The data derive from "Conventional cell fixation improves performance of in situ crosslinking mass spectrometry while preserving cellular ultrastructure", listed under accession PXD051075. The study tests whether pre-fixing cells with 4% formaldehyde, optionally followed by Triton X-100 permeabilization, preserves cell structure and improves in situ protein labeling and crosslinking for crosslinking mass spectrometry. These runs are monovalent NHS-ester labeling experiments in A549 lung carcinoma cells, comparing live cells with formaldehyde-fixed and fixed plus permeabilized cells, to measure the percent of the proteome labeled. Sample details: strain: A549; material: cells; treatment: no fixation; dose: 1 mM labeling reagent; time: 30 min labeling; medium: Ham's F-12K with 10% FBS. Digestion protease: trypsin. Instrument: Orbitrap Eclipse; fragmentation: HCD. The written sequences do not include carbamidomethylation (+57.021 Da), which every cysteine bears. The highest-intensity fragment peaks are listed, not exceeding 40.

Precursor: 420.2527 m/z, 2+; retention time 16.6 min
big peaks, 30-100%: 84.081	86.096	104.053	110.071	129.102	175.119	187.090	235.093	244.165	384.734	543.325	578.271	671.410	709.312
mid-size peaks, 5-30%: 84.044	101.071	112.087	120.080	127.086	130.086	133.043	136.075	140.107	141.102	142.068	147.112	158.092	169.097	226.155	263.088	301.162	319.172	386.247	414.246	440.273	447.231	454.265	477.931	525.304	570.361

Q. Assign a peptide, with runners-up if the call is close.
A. {"APTK(+56.03)AAPK": "90%"}

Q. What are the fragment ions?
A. 84.08 [Imm-K-NH3], 129.10 [y1-H2O], 130.09 [y1-NH3], 141.10 [a2], 147.11 [y1], 169.10 [b2], 226.16 [y2-H2O], 244.17 [y2], 384.73 [y7++], 454.27 [b4], 525.30 [b5], 570.36 [y5], 671.41 [y6]

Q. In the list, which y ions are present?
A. y1, y2, y5, y6 and y7.

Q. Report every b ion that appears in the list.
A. b2, b4 and b5.